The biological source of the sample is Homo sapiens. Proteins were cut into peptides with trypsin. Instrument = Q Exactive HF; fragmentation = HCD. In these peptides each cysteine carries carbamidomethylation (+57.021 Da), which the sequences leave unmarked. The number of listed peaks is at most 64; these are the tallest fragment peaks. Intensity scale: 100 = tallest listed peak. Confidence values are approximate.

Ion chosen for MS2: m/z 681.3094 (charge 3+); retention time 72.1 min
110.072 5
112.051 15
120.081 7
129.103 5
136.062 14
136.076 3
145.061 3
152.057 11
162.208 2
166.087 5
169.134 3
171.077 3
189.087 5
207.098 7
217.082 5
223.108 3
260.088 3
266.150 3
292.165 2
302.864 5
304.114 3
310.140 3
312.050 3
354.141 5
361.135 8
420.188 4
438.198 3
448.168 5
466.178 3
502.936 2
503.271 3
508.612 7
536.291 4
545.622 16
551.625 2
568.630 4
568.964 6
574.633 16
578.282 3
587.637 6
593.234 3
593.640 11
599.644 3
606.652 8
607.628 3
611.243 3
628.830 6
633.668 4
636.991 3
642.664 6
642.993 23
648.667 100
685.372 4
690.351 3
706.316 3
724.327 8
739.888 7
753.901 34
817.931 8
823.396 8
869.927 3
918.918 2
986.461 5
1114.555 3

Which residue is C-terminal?
It is serine (S).

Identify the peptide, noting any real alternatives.
TDHGAEIVYKS(+79.97)PVVSGDTS (very strong)

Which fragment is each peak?
110.072 immonium H, 136.076 immonium Y, 189.087 a2, 207.098 y2, 217.082 b2, 304.114 y3-H2O, 354.141 b3, 361.135 y4-H2O, 448.168 y5-H2O, 466.178 y5, 593.234 b6-H2O, 611.243 b6, 690.351 b13-H3PO4²⁺, 706.316 b7-H2O, 724.327 b7, 739.888 b14-H3PO4²⁺, 823.396 b8, 986.461 b9, 1114.555 b10

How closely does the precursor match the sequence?
The calculated value is m/z 681.3087, and the resulting error is +1.1 ppm.

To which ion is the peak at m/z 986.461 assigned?
Peak m/z 986.461 -> b9: the first 9 residues (TDHGAEIVY), charge 1+.

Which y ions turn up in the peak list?
y2 and y5.

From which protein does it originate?
Microtubule-associated protein tau (MAPT, P10636), residues 703 to 721.